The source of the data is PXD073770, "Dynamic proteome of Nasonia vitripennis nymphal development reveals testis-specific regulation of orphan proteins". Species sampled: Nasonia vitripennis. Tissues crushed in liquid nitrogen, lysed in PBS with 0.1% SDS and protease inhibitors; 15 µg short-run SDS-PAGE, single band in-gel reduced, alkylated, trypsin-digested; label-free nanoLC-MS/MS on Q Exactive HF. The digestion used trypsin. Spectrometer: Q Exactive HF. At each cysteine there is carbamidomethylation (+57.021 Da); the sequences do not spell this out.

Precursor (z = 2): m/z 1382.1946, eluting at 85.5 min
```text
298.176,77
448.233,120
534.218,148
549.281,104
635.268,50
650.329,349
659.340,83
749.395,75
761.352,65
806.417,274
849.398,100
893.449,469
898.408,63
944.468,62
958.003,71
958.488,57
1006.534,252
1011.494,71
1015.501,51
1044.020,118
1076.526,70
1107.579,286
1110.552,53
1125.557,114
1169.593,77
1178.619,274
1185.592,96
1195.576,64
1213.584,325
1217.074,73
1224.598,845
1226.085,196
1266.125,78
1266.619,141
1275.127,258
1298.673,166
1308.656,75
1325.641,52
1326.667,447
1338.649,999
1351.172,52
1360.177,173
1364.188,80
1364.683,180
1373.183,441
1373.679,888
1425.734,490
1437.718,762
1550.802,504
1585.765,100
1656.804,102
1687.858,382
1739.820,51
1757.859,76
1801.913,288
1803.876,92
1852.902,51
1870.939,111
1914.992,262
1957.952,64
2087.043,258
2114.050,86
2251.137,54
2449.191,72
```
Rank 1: LTTPTYGDLNHLVCATLSGVTTCLR (99%)
Chemical formula: C118H195N33O39S2 | Calculated monoisotopic mass: 2762.3731 Da | Error: +0.5 ppm | Matched intensity: 88% | Backbone bonds with an ion: 21 of 24 | Protein: Tubulin beta chain (100114292, A0A7M7G7H9) | Protein positions: 217-241 | Measured neutral mass: 2762.375 Da
Fragment annotation:
ion	m/z
y3	448.23
y4	549.28
y5	650.33
y6	749.40
y7	806.42
y8	893.45
y9	1006.53
y10	1107.58
y11	1178.62
y12	1338.65
y13	1437.72
y14	1550.80
y15	1687.86
y16	1801.91
y17	1914.99
y17 2+	958.00
y18 2+	1015.50
y19	2087.04
y19 2+	1044.02
y20 2+	1125.56
y22 2+	1224.60
y23 2+	1275.13
y24 2+	1325.64
b8	849.40
b10	1076.53
b11	1213.58
b12	1326.67
b13	1425.73
b14	1585.77
b15	1656.80
b16	1757.86
b17	1870.94
b18	1957.95
b20	2114.05
y23-H2O 2+	1266.13
y23-NH3 2+	1266.62
b3-H2O	298.18
b6-H2O	659.34
b9-H2O	944.47
b11-H2O	1195.58
b12-H2O	1308.66
a11	1185.59
a12	1298.67
precursor-H2O 2+	1373.18
precursor-NH3 2+	1373.68
internal PTYGD	534.22